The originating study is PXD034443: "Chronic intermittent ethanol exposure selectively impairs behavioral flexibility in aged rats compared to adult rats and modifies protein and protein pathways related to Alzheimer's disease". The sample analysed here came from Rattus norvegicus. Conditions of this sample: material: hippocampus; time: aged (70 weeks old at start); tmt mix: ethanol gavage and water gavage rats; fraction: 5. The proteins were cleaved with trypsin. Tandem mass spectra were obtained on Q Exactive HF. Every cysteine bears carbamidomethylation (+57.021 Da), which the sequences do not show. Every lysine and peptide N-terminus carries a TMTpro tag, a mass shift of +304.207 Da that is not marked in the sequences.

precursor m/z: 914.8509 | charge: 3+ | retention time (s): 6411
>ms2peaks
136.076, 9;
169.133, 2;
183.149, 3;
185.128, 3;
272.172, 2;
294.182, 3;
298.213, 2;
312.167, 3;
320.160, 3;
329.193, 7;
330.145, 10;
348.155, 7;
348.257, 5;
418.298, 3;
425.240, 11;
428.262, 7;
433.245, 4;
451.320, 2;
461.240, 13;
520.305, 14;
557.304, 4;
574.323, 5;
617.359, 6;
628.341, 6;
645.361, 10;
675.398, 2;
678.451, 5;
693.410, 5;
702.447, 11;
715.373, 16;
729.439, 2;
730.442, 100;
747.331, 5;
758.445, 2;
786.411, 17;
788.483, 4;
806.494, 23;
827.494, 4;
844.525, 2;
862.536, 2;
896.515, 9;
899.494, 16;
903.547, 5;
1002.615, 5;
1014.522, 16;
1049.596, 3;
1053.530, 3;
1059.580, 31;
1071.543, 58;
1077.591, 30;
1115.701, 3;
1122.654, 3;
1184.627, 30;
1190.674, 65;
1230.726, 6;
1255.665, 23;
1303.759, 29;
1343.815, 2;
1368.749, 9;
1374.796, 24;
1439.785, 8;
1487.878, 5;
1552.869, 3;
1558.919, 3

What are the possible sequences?
1) SQPIPSYLIALAIGDLASAEVGPR | secure

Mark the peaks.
{"Imm-Y": 136.076, "internal-IA": 185.128, "y2+": 272.172, "internal-LIA": 298.213, "y3-NH3+": 312.167, "y3+": 329.193, "internal-PSY-H2O": 330.145, "internal-PSY": 348.155, "y4+": 428.262, "internal-IPSY": 461.240, "b2+": 520.305, "y5+": 557.304, "internal-PSYLI": 574.323, "b3+": 617.359, "y6+": 628.341, "internal-PSYLIA": 645.361, "a4+": 702.447, "y7+": 715.373, "b4+": 730.442, "y8+": 786.411, "b5+": 827.494, "b6-H2O+": 896.515, "y9+": 899.494, "y10+": 1014.522, "a7+": 1049.596, "y11-H2O+": 1053.530, "b7-H2O+": 1059.580, "y11+": 1071.543, "b7+": 1077.591, "y12+": 1184.627, "b8+": 1190.674, "y13+": 1255.665, "b9+": 1303.759, "y14+": 1368.749, "b10+": 1374.796, "y15+": 1439.785, "b11+": 1487.878, "y16+": 1552.869, "b12+": 1558.919}

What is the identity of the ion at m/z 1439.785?
The peak at m/z 1439.785 is assigned to y15+, which represents the last 15 residues (ALAIGDLASAEVGPR), charge 1+.

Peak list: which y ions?
y2, y3, y4, y5, y6, y7, y8, y9, y10, y11, y12, y13, y14, y15 and y16.